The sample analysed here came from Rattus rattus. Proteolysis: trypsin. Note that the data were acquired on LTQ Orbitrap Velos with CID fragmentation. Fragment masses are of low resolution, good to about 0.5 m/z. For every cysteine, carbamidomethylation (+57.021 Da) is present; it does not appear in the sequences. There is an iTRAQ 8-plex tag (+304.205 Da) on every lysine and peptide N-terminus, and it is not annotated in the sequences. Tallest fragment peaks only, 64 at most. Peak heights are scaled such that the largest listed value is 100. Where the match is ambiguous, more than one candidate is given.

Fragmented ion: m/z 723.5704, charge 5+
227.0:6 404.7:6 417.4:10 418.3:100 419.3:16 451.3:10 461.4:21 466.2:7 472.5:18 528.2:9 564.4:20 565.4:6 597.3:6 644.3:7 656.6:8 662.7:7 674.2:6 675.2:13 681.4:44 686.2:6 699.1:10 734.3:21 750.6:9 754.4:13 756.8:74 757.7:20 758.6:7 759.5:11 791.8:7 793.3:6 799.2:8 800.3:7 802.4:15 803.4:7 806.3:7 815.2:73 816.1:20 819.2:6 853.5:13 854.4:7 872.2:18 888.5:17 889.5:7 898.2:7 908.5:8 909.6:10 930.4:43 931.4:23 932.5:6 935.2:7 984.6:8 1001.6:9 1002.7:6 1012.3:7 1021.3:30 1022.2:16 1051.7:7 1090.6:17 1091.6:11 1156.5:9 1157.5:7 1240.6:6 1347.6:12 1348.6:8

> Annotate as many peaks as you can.
417.4 y3
418.3 b1
419.3 b1 isotope
564.4 y4
565.4 y4 isotope
681.4 y18 3+
756.8 y20 3+
759.5 b4
815.2 y14 2+
872.2 y22 3+
888.5 b5
889.5 b5 isotope
909.6 y23 3+
1001.6 b6
1002.7 b6 isotope
1021.3 y18 2+
1090.6 y9
1091.6 y9 isotope
1347.6 b8
1348.6 b8 isotope

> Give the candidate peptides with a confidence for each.
1) IPEDEIW(diox)QPEPESVDVPARPITNTFLER, probability 85%